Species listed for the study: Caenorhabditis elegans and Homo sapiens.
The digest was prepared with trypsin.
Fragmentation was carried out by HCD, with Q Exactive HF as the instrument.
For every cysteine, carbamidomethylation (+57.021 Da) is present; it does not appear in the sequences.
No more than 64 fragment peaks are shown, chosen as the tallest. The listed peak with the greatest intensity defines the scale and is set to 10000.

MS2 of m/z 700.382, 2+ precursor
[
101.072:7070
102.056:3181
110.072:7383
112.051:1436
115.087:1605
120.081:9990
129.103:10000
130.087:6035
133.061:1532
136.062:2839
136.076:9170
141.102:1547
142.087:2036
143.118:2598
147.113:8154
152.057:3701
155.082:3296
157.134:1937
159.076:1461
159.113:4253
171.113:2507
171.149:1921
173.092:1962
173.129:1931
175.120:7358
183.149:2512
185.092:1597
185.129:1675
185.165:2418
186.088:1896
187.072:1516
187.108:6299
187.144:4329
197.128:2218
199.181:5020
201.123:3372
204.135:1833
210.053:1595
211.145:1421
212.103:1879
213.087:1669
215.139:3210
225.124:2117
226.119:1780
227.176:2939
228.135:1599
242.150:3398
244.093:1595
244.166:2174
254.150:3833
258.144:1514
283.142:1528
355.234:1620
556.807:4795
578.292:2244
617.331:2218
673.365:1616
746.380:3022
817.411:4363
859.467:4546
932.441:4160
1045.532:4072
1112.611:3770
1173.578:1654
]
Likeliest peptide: SVTPGVLEAAGTAAR
P(correct): 0.90
Modified residues: none
Chemical formula: C59H102N18O21
Explained intensity: 19%
Observed mass: 1398.749 Da
Residues the ladder does not order: S1-V2, P4-V6, A9-A14
Ion assignments: 102.06 immonium E, 159.11 a2, 175.12 y1, 187.11 b2, 556.81 y12 2+, 617.33 y7, 746.38 y8, 859.47 y9, 1112.61 y12